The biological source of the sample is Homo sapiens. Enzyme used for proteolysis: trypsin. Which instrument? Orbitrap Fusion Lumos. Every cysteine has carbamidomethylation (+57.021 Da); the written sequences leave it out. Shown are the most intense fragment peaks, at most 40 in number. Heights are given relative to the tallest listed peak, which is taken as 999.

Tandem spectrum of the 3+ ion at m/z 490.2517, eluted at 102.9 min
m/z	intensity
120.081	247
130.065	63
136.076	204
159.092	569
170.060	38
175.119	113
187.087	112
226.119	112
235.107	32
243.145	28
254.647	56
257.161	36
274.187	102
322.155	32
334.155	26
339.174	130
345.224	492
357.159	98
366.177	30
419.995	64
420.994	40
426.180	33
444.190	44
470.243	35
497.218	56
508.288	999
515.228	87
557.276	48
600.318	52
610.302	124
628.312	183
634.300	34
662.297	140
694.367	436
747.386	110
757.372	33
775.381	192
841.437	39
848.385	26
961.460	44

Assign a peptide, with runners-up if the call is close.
{"IPQMSAFWYAVR": "99%"}

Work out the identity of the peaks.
{"immonium F": 120.081, "immonium Y": 136.076, "immonium W": 159.092, "y1+": 175.119, "internal PQ": 226.119, "internal YA": 235.107, "y4++": 254.647, "y2-NH3+": 257.161, "y2+": 274.187, "internal FW": 334.155, "y5-NH3++": 339.174, "y3+": 345.224, "internal PQM": 357.159, "internal PQMS": 444.190, "b4+": 470.243, "internal FWY": 497.218, "y4+": 508.288, "internal PQMSA": 515.228, "b5+": 557.276, "a6+": 600.318, "b6-H2O+": 610.302, "b6+": 628.312, "internal PQMSAF": 662.297, "y5+": 694.367, "a7+": 747.386, "b7-H2O+": 757.372, "b7+": 775.381, "y6+": 841.437, "b8+": 961.460}

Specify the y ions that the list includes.
y1, y2, y3, y4, y5 and y6.

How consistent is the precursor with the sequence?
Against the calculated m/z of 490.2517, the error is 0.0 ppm.